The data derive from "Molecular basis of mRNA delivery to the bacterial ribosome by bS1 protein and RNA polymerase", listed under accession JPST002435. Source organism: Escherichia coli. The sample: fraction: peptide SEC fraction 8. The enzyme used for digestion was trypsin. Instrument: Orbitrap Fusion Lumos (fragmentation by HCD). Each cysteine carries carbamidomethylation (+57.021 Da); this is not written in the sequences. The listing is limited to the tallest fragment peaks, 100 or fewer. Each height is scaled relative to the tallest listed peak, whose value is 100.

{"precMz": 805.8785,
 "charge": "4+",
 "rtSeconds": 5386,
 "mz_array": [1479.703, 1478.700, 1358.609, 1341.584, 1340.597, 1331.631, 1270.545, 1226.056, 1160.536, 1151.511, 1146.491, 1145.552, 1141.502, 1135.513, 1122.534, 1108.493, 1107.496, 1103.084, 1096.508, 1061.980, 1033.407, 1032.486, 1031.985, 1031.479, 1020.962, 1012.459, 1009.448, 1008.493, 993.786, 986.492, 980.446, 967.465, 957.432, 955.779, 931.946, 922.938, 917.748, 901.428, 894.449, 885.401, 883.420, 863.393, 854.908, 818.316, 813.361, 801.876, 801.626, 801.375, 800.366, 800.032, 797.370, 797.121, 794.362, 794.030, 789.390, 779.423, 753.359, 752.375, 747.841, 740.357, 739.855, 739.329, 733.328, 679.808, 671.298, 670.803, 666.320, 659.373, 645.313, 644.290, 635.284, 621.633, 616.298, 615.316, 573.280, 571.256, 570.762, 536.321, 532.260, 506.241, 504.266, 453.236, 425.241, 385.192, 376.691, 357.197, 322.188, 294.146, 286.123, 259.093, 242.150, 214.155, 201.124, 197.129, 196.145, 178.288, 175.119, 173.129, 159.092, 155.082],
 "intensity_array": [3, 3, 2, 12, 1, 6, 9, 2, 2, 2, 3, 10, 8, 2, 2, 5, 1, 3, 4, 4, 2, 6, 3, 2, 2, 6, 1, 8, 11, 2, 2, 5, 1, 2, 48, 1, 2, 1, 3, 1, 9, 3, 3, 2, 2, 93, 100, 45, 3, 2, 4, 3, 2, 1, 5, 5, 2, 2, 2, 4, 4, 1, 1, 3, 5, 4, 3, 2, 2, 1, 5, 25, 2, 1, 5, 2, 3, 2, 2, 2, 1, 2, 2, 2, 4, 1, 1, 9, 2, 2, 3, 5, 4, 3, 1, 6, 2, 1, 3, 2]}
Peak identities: precursor-17^4+ at 801.626, precursor-17^4+ iso1 at 801.876, y15^2+ at 931.946, precursor-18^4+ at 801.375, y15^3+ at 621.633, b11-17 at 1341.584, y24^3+ at 993.786, y9 at 1145.552, y14^2+ at 883.420, b10-17 at 1270.545, b9-17 at 1141.502, y8 at 1008.493, y17^2+ iso1 at 1032.486, b8-17 at 1012.459, y10 at 1331.631, a2 at 214.155, y16^2+ at 967.465, y12^2+ at 789.390, y9^2+ at 573.280, b10-18^2+ at 635.284, y6 at 779.423, b11-17^2+ at 671.298, y11^2+ iso1 at 740.357, y11^2+ at 739.855, b6-18^2+ at 376.691, y18^2+ at 1096.508, b11-18^2+ at 670.803, y10^2+ at 666.320, y17^2+ at 1031.985, y11 iso1 at 1479.703, y11 at 1478.700, y21^3+ at 863.393, y13^2+ at 854.908, y7 at 894.449, b9-18^2+ at 570.762, immonium W at 159.092, b11^2+ at 679.808, b2 at 242.150, y4 at 536.321, y16^3+ at 645.313, b6-17 at 753.359, b13-18^2+ at 747.841, b11 at 1358.609, y22^3+ at 917.748, int(PGMV) at 385.192, int(PGM) at 286.123, b8-18^2+ at 506.241, b9-17^2+ at 571.256, int(PG) at 155.082, int(PGMVF) at 532.260, y19^2+ at 1160.536, b14-18^2+ at 813.361, b5-17 at 616.298, y1 at 175.119, y25^3+ at 1031.479, b4-17 at 453.236, b6-18 at 752.375, y20^2+ at 1226.056, int(EE) at 259.093, y2 at 322.188, b5-18 at 615.316, b10^2+ at 644.290, y15-18^2+ at 922.938, b11-18 at 1340.597, b7 at 901.428
Possible sequences: {"QLDLYHMQEEAPGMVFWHNDGWTIFR": "99%"}
Mods: none | Theoretical neutral mass: 3219.4695 Da | Share of listed intensity explained: 86% | Backbone bonds with an ion: 22 of 25 | Protein match: Threonine--tRNA ligase (thrS, Q8XE27) | Species: Escherichia coli | Precursor neutral mass: 3219.485 Da | Stretches of unproven order: D3-L4, G21-W22, T23-I24